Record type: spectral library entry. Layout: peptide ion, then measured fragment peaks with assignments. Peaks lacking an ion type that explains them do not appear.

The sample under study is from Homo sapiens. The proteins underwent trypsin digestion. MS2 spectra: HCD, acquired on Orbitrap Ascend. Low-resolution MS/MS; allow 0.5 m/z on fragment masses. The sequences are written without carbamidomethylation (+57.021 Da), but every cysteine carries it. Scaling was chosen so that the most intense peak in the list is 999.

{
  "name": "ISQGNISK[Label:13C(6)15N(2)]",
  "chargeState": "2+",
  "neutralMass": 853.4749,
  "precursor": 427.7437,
  "mzs": [137.1, 155.2, 173.1, 242.1, 452.3, 500.4, 526.3, 637.4, 654.4, 700.4, 741.4],
  "intensities": [523, 248, 274, 143, 168, 278, 449, 298, 269, 176, 999],
  "label": ["y1-H2O", "y1", "a2", "y2", "y4-NH3", "b5", "y5", "y6-NH3", "y6", "b7", "y7"]
}
Est. probability: 99%

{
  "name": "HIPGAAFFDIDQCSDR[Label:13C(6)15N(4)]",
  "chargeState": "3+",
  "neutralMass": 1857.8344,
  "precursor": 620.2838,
  "mzs": [185.1, 251.2, 458.2, 547.3, 658.3, 675.3, 694.4, 790.3, 791.5, 903.4, 956.5, 1018.5, 1069.6, 1165.5],
  "intensities": [685, 280, 244, 818, 253, 414, 999, 980, 275, 473, 444, 524, 289, 255],
  "label": ["y1", "b2", "b5-H2O", "y4 or b6", "y5-NH3", "y5", "b7", "y6", "y6 iso1", "y7", "b9", "y8", "b10", "y9"]
}
Est. probability: 99%